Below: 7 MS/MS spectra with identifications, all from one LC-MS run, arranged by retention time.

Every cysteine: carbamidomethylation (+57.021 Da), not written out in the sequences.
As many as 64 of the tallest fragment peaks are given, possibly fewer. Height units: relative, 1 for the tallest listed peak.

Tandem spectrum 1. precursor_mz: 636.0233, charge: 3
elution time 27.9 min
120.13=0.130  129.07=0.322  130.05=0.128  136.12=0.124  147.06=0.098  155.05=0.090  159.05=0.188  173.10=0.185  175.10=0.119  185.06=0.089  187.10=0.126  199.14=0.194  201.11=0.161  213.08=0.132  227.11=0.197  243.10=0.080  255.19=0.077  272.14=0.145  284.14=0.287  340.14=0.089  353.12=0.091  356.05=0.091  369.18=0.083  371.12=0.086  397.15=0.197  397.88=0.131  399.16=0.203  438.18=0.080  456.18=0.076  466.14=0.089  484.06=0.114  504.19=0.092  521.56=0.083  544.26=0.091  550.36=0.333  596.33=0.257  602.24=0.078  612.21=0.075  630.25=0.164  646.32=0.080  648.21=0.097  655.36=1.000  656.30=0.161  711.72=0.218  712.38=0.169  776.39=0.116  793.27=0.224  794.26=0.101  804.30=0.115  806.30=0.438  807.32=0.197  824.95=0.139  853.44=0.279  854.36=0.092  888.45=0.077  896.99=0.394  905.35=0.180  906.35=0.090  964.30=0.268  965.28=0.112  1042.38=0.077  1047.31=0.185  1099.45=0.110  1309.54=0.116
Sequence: ISGPELPLGHVGFSLVQR 0.99
Chemical formula: C87H140N24O24 | Error: +0.4 ppm | Explained intensity: 46% | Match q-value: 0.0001 | Protein match: Vesicle-fusing ATPase 2 (Nsf2, P54351) | Observed mass: 1905.048 Da
Peak annotations:
120.13=0.130[F immonium]  129.07=0.322[none]  130.05=0.128[none]  136.12=0.124[none]  147.06=0.098[none]  155.05=0.090[none]  159.05=0.188[none]  173.10=0.185[a_2]  175.10=0.119[y_1]  185.06=0.089[none]  187.10=0.126[none]  199.14=0.194[none]  201.11=0.161[b_2]  213.08=0.132[none]  227.11=0.197[none]  243.10=0.080[none]  255.19=0.077[none]  272.14=0.145[none]  284.14=0.287[none]  340.14=0.089[none]  353.12=0.091[none]  356.05=0.091[none]  369.18=0.083[none]  371.12=0.086[none]  397.15=0.197[none]  397.88=0.131[none]  399.16=0.203[none]  438.18=0.080[none]  456.18=0.076[a_5]  466.14=0.089[b_5-H2O]  484.06=0.114[b_5]  504.19=0.092[none]  521.56=0.083[y_9++]  544.26=0.091[none]  550.36=0.333[y_10++ or y_15+++]  596.33=0.257[none]  602.24=0.078[y_5]  612.21=0.075[none]  630.25=0.164[precursor-H2O+++]  646.32=0.080[y_12-H2O++]  648.21=0.097[none]  655.36=1.000[y_12++]  656.30=0.161[none]  711.72=0.218[y_13++]  712.38=0.169[none]  776.39=0.116[y_14++]  793.27=0.224[none]  794.26=0.101[none]  804.30=0.115[none]  806.30=0.438[y_7]  807.32=0.197[none]  824.95=0.139[y_15++]  853.44=0.279[y_16++]  854.36=0.092[none]  888.45=0.077[none]  896.99=0.394[y_17++]  905.35=0.180[y_8]  906.35=0.090[y_8 isotope]  964.30=0.268[none]  965.28=0.112[none]  1042.38=0.077[y_9]  1047.31=0.185[none]  1099.45=0.110[y_10]  1309.54=0.116[y_12]

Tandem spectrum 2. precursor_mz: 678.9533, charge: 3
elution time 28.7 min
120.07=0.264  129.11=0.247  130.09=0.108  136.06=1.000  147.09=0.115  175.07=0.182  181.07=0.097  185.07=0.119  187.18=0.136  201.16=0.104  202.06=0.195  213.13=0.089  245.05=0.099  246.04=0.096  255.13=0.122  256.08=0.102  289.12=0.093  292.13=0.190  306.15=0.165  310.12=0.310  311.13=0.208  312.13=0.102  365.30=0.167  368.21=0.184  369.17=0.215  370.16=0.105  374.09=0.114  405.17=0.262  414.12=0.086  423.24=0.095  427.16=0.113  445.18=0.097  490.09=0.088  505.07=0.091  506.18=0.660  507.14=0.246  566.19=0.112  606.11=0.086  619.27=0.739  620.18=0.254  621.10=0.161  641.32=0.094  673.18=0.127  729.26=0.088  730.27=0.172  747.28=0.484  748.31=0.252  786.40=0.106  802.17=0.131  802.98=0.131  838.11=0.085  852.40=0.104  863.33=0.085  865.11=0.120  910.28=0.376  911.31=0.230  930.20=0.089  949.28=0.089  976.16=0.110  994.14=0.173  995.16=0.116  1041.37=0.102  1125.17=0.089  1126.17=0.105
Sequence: SGDETMDEEMYQLTVMR 0.99
Chemical formula: C82H131N21O33S3 | Error: +0.0 ppm | Explained intensity: 51% | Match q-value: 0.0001 | Protein match: Eukaryotic translation initiation factor 3 subunit H (eIF3h, Q9U9Q4) | Observed mass: 2033.838 Da
Peak annotations:
120.07=0.264[none]  129.11=0.247[none]  130.09=0.108[none]  136.06=1.000[Y immonium]  147.09=0.115[none]  175.07=0.182[y_1]  181.07=0.097[none]  185.07=0.119[none]  187.18=0.136[none]  201.16=0.104[none]  202.06=0.195[none]  213.13=0.089[none]  245.05=0.099[none]  246.04=0.096[none]  255.13=0.122[none]  256.08=0.102[none]  289.12=0.093[none]  292.13=0.190[none]  306.15=0.165[y_2]  310.12=0.310[y_5++]  311.13=0.208[none]  312.13=0.102[none]  365.30=0.167[none]  368.21=0.184[none]  369.17=0.215[none]  370.16=0.105[none]  374.09=0.114[y_6++]  405.17=0.262[y_3]  414.12=0.086[none]  423.24=0.095[none]  427.16=0.113[none]  445.18=0.097[none]  490.09=0.088[b_5]  505.07=0.091[none]  506.18=0.660[y_4]  507.14=0.246[y_4 isotope]  566.19=0.112[none]  606.11=0.086[none]  619.27=0.739[y_5]  620.18=0.254[y_5 isotope]  621.10=0.161[none]  641.32=0.094[none]  673.18=0.127[precursor-H2O+++]  729.26=0.088[none]  730.27=0.172[y_6-NH3]  747.28=0.484[y_6]  748.31=0.252[y_6 isotope]  786.40=0.106[none]  802.17=0.131[none]  802.98=0.131[none]  838.11=0.085[none]  852.40=0.104[none]  863.33=0.085[none]  865.11=0.120[b_8]  910.28=0.376[y_7]  911.31=0.230[y_7 isotope]  930.20=0.089[none]  949.28=0.089[none]  976.16=0.110[none]  994.14=0.173[none]  995.16=0.116[none]  1041.37=0.102[y_8]  1125.17=0.089[none]  1126.17=0.105[none]

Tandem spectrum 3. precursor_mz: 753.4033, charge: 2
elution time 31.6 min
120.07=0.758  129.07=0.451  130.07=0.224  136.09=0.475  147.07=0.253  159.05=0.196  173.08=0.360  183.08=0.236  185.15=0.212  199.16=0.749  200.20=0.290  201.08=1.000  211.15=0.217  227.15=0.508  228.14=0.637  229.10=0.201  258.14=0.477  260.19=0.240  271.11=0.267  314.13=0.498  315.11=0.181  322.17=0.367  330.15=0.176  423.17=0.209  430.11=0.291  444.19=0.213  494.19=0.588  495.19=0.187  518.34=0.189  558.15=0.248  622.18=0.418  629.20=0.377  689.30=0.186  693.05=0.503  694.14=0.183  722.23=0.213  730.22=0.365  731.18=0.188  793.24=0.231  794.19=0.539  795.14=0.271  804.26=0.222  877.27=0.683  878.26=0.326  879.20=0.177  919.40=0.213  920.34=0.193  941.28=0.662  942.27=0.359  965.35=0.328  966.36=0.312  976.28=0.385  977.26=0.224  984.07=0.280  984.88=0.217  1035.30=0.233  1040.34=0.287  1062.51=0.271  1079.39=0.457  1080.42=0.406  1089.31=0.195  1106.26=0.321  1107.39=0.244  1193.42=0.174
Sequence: AELLNGWDLAYLK 0.99
Chemical formula: C71H108N16O20 | Error: -0.4 ppm | Explained intensity: 28% | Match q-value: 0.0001 | Observed mass: 1504.792 Da
Peak annotations:
120.07=0.758[none]  129.07=0.451[y_1-H2O]  130.07=0.224[none]  136.09=0.475[Y immonium]  147.07=0.253[y_1]  159.05=0.196[W immonium]  173.08=0.360[a_2]  183.08=0.236[b_2-H2O]  185.15=0.212[none]  199.16=0.749[none]  200.20=0.290[none]  201.08=1.000[b_2]  211.15=0.217[none]  227.15=0.508[none]  228.14=0.637[none]  229.10=0.201[none]  258.14=0.477[none]  260.19=0.240[y_2]  271.11=0.267[none]  314.13=0.498[b_3]  315.11=0.181[none]  322.17=0.367[none]  330.15=0.176[none]  423.17=0.209[y_3]  430.11=0.291[none]  444.19=0.213[none]  494.19=0.588[y_4]  495.19=0.187[y_4 isotope]  518.34=0.189[none]  558.15=0.248[none]  622.18=0.418[none]  629.20=0.377[none]  689.30=0.186[none]  693.05=0.503[none]  694.14=0.183[none]  722.23=0.213[y_6]  730.22=0.365[none]  731.18=0.188[none]  793.24=0.231[none]  794.19=0.539[none]  795.14=0.271[none]  804.26=0.222[none]  877.27=0.683[none]  878.26=0.326[none]  879.20=0.177[none]  919.40=0.213[none]  920.34=0.193[none]  941.28=0.662[none]  942.27=0.359[none]  965.35=0.328[y_8]  966.36=0.312[none]  976.28=0.385[none]  977.26=0.224[none]  984.07=0.280[none]  984.88=0.217[none]  1035.30=0.233[none]  1040.34=0.287[none]  1062.51=0.271[y_9-NH3]  1079.39=0.457[y_9]  1080.42=0.406[none]  1089.31=0.195[none]  1106.26=0.321[none]  1107.39=0.244[none]  1193.42=0.174[none]

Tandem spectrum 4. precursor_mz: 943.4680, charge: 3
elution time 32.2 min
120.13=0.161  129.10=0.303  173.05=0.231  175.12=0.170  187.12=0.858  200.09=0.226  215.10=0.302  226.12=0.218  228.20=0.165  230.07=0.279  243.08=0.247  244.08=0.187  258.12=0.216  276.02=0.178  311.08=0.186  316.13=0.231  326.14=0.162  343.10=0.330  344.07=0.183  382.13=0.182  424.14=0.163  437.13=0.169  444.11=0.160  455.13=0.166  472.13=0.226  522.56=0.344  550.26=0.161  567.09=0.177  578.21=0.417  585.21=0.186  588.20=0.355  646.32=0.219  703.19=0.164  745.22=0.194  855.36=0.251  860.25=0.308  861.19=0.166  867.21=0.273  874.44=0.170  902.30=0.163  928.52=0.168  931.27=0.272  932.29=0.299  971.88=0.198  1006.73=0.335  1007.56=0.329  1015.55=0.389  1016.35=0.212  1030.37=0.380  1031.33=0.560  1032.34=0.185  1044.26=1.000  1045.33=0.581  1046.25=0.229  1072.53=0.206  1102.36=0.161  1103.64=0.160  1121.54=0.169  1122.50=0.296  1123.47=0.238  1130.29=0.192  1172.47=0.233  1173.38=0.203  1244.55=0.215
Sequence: TIQNQTISAAIESDAIQPLMDHFER 0.90
Chemical formula: C121H194N34O42S | Error: +0.4 ppm | Explained intensity: 35% | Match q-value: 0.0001 | Protein match: Protein associated with topo II related - 1, isoform A (Patr-1, Q9VEN9) | Observed mass: 2827.382 Da
Peak annotations:
120.13=0.161[F immonium]  129.10=0.303[none]  173.05=0.231[none]  175.12=0.170[y_1]  187.12=0.858[a_2]  200.09=0.226[none]  215.10=0.302[b_2]  226.12=0.218[y_3++]  228.20=0.165[none]  230.07=0.279[none]  243.08=0.247[none]  244.08=0.187[none]  258.12=0.216[none]  276.02=0.178[none]  311.08=0.186[none]  316.13=0.231[none]  326.14=0.162[b_3-NH3]  343.10=0.330[b_3]  344.07=0.183[none]  382.13=0.182[none]  424.14=0.163[none]  437.13=0.169[none]  444.11=0.160[none]  455.13=0.166[none]  472.13=0.226[none]  522.56=0.344[none]  550.26=0.161[none]  567.09=0.177[none]  578.21=0.417[none]  585.21=0.186[b_5]  588.20=0.355[y_4]  646.32=0.219[none]  703.19=0.164[y_5]  745.22=0.194[none]  855.36=0.251[none]  860.25=0.308[none]  861.19=0.166[none]  867.21=0.273[none]  874.44=0.170[none]  902.30=0.163[none]  928.52=0.168[none]  931.27=0.272[none]  932.29=0.299[none]  971.88=0.198[y_17++]  1006.73=0.335[none]  1007.56=0.329[none]  1015.55=0.389[y_18++]  1016.35=0.212[none]  1030.37=0.380[none]  1031.33=0.560[none]  1032.34=0.185[none]  1044.26=1.000[y_8]  1045.33=0.581[y_8 isotope]  1046.25=0.229[none]  1072.53=0.206[none]  1102.36=0.161[none]  1103.64=0.160[none]  1121.54=0.169[none]  1122.50=0.296[y_20++]  1123.47=0.238[none]  1130.29=0.192[none]  1172.47=0.233[y_9]  1173.38=0.203[y_9 isotope]  1244.55=0.215[none]

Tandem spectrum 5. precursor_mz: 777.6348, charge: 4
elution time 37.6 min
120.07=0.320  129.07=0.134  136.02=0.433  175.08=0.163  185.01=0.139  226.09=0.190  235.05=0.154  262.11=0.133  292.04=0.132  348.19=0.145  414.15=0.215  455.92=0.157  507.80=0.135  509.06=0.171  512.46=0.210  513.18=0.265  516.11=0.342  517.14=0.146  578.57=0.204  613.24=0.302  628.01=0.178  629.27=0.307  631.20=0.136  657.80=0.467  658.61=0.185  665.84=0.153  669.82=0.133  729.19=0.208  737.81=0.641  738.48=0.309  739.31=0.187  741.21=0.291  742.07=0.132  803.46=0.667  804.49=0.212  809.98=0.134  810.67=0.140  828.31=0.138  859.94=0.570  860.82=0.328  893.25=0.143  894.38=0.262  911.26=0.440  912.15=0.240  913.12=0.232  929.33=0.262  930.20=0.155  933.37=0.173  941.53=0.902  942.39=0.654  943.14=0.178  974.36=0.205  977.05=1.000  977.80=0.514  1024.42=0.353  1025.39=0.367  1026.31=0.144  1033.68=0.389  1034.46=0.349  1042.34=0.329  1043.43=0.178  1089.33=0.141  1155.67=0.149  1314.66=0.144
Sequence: FEHVDISTIIAYLMCPKDESEINNIR 0.99
Chemical formula: C136H215N35O44S2 | Error: -0.1 ppm | Explained intensity: 53% | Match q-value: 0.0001 | Protein match: FACT complex subunit spt16 (dre4, Q8IRG6) | Observed mass: 3106.510 Da
Peak annotations:
120.07=0.320[F immonium]  129.07=0.134[none]  136.02=0.433[Y immonium]  175.08=0.163[y_1]  185.01=0.139[none]  226.09=0.190[none]  235.05=0.154[none]  262.11=0.133[none]  292.04=0.132[none]  348.19=0.145[none]  414.15=0.215[b_3]  455.92=0.157[none]  507.80=0.135[none]  509.06=0.171[none]  512.46=0.210[none]  513.18=0.265[b_4]  516.11=0.342[y_4]  517.14=0.146[y_4 isotope]  578.57=0.204[none]  613.24=0.302[none]  628.01=0.178[y_15+++ or b_5]  629.27=0.307[y_5]  631.20=0.136[none]  657.80=0.467[y_11++]  658.61=0.185[none]  665.84=0.153[none]  669.82=0.133[none]  729.19=0.208[none]  737.81=0.641[y_12++]  738.48=0.309[none]  739.31=0.187[none]  741.21=0.291[b_6]  742.07=0.132[b_6 isotope]  803.46=0.667[y_13++]  804.49=0.212[none]  809.98=0.134[none]  810.67=0.140[none]  828.31=0.138[b_7]  859.94=0.570[y_14++]  860.82=0.328[none]  893.25=0.143[none]  894.38=0.262[none]  911.26=0.440[none]  912.15=0.240[none]  913.12=0.232[none]  929.33=0.262[b_8]  930.20=0.155[b_8 isotope]  933.37=0.173[none]  941.53=0.902[y_15++]  942.39=0.654[none]  943.14=0.178[none]  974.36=0.205[y_8]  977.05=1.000[y_16++]  977.80=0.514[none]  1024.42=0.353[b_9-H2O or y_17-H2O++]  1025.39=0.367[none]  1026.31=0.144[none]  1033.68=0.389[y_17++]  1034.46=0.349[none]  1042.34=0.329[b_9]  1043.43=0.178[b_9 isotope]  1089.33=0.141[y_9]  1155.67=0.149[none]  1314.66=0.144[y_11]

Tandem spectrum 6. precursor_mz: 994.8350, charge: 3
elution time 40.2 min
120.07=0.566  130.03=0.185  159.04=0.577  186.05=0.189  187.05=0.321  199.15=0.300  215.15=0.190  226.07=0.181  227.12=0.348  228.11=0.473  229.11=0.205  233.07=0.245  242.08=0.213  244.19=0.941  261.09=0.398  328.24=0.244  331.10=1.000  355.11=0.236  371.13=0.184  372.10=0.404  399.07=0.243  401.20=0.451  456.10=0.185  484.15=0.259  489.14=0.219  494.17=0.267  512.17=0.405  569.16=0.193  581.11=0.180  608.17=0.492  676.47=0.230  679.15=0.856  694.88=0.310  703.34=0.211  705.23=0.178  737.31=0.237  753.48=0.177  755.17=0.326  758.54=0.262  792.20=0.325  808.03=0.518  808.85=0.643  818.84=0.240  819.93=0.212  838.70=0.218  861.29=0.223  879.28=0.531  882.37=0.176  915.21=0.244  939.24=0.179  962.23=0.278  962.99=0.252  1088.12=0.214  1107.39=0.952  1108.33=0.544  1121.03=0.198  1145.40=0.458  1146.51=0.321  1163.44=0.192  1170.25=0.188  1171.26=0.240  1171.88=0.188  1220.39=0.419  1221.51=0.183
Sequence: LLTALNECTEWGQVFILDSLANYSPK 0.99
Chemical formula: C135H208N32O42S | Error: -0.4 ppm | Explained intensity: 57% | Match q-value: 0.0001 | Protein match: AP complex subunit beta (AP-1-2beta, Q24253) | Observed mass: 2981.483 Da
Peak annotations:
120.07=0.566[F immonium]  130.03=0.185[none]  159.04=0.577[W immonium]  186.05=0.189[none]  187.05=0.321[none]  199.15=0.300[a_2]  215.15=0.190[none]  226.07=0.181[y_2-H2O]  227.12=0.348[b_2]  228.11=0.473[none]  229.11=0.205[none]  233.07=0.245[none]  242.08=0.213[none]  244.19=0.941[y_2]  261.09=0.398[none]  328.24=0.244[none]  331.10=1.000[y_3]  355.11=0.236[none]  371.13=0.184[a_4]  372.10=0.404[none]  399.07=0.243[b_4]  401.20=0.451[none]  456.10=0.185[none]  484.15=0.259[a_5]  489.14=0.219[none]  494.17=0.267[y_4 or b_5-H2O]  512.17=0.405[b_5]  569.16=0.193[none]  581.11=0.180[none]  608.17=0.492[y_5]  676.47=0.230[none]  679.15=0.856[y_6]  694.88=0.310[none]  703.34=0.211[none]  705.23=0.178[none]  737.31=0.237[b_7-H2O]  753.48=0.177[none]  755.17=0.326[b_7]  758.54=0.262[none]  792.20=0.325[y_7]  808.03=0.518[none]  808.85=0.643[b_14++]  818.84=0.240[none]  819.93=0.212[none]  838.70=0.218[none]  861.29=0.223[y_8-H2O]  879.28=0.531[y_8]  882.37=0.176[none]  915.21=0.244[b_8]  939.24=0.179[none]  962.23=0.278[none]  962.99=0.252[none]  1088.12=0.214[none]  1107.39=0.952[y_10]  1108.33=0.544[y_10 isotope]  1121.03=0.198[none]  1145.40=0.458[b_10]  1146.51=0.321[b_10 isotope]  1163.44=0.192[none]  1170.25=0.188[none]  1171.26=0.240[none]  1171.88=0.188[none]  1220.39=0.419[y_11]  1221.51=0.183[y_11 isotope]

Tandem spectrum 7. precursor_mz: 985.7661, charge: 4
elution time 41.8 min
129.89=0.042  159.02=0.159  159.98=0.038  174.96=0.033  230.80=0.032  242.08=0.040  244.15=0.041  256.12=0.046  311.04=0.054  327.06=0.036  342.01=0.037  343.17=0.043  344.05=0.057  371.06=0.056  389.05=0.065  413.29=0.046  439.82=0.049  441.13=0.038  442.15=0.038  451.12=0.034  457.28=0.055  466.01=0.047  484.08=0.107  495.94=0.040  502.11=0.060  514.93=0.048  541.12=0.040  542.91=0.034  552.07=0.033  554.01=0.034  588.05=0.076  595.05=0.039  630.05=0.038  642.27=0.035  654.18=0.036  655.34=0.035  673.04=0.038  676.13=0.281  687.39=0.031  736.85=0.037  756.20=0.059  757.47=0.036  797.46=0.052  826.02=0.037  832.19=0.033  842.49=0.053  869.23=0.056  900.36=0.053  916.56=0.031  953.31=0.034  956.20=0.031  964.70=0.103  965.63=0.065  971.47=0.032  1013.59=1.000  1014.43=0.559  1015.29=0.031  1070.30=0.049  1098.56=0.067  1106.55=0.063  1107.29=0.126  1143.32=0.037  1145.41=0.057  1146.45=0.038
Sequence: STVTLQPTSGSLVNLTEWPPFVITLDDVELVHFER 0.90
Chemical formula: C180H279N43O56 | Error: +1.2 ppm | Explained intensity: 43% | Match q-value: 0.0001 | Protein match: FACT complex subunit spt16 (dre4, Q8IRG6) | Observed mass: 3939.035 Da
Peak annotations:
129.89=0.042[none]  159.02=0.159[W immonium]  159.98=0.038[none]  174.96=0.033[y_1]  230.80=0.032[none]  242.08=0.040[none]  244.15=0.041[none]  256.12=0.046[none]  311.04=0.054[none]  327.06=0.036[none]  342.01=0.037[none]  343.17=0.043[none]  344.05=0.057[none]  371.06=0.056[b_4-H2O]  389.05=0.065[b_4]  413.29=0.046[none]  439.82=0.049[none]  441.13=0.038[none]  442.15=0.038[none]  451.12=0.034[y_3]  457.28=0.055[none]  466.01=0.047[none]  484.08=0.107[b_5-H2O]  495.94=0.040[none]  502.11=0.060[b_5]  514.93=0.048[none]  541.12=0.040[none]  542.91=0.034[none]  552.07=0.033[none]  554.01=0.034[none]  588.05=0.076[y_4]  595.05=0.039[none]  630.05=0.038[none]  642.27=0.035[none]  654.18=0.036[none]  655.34=0.035[none]  673.04=0.038[none]  676.13=0.281[y_17+++]  687.39=0.031[none]  736.85=0.037[none]  756.20=0.059[none]  757.47=0.036[none]  797.46=0.052[none]  826.02=0.037[none]  832.19=0.033[none]  842.49=0.053[none]  869.23=0.056[none]  900.36=0.053[none]  916.56=0.031[none]  953.31=0.034[none]  956.20=0.031[none]  964.70=0.103[y_16++]  965.63=0.065[none]  971.47=0.032[none]  1013.59=1.000[y_17++]  1014.43=0.559[none]  1015.29=0.031[none]  1070.30=0.049[none]  1098.56=0.067[none]  1106.55=0.063[y_18++]  1107.29=0.126[none]  1143.32=0.037[y_9]  1145.41=0.057[none]  1146.45=0.038[none]

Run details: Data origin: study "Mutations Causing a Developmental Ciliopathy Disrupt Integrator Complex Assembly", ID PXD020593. The study's record names Drosophila melanogaster and Homo sapiens. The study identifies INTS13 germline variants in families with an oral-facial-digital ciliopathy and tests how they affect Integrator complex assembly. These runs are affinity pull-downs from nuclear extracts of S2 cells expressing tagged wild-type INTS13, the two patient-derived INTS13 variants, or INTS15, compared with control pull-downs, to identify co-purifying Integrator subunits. Conditions of this sample: strain: S2. The protease here was trypsin. These spectra were measured on Orbitrap Fusion. Fragment m/z values are accurate only to about 0.5.